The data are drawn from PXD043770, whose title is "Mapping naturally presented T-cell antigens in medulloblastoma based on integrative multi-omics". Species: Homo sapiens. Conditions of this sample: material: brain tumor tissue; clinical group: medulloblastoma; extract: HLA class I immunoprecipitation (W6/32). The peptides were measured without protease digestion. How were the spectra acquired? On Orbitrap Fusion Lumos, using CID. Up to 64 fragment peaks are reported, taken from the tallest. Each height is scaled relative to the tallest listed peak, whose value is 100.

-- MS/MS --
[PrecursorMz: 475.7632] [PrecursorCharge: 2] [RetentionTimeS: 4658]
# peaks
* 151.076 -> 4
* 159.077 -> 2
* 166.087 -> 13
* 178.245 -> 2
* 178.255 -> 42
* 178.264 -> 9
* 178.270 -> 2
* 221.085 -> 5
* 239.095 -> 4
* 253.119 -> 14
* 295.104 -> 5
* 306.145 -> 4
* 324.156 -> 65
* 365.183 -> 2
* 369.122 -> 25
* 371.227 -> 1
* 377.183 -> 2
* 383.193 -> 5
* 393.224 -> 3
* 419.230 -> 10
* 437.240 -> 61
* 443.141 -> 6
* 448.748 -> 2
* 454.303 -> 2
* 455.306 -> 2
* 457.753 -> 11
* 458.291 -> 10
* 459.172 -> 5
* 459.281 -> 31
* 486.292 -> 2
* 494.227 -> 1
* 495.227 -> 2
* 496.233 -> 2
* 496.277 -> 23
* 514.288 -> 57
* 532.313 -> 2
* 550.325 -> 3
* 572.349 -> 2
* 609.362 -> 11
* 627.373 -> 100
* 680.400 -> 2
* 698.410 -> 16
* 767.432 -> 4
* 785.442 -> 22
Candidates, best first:
1. EVTAIIASF (99%)
Precursor error: -0.2 ppm
Backbone bonds with an ion: 5 of 8
Protein's organism: Homo sapiens
Neutral mass: 949.512 Da
Residues the ladder does not order: E1-A4
Peaks accounted for: {"159.08": "int(AS)", "166.09": "y1", "253.12": "y2", "306.15": "y3-H2O", "324.16": "y3", "383.19": "b4-H2O", "419.23": "y4-H2O", "437.24": "y4", "486.29": "a5", "496.28": "b5-H2O", "514.29": "b5", "532.31": "y5-H2O", "550.33": "y5", "609.36": "b6-H2O", "627.37": "b6", "680.40": "b7-H2O", "698.41": "b7", "767.43": "b8-H2O", "785.44": "b8"}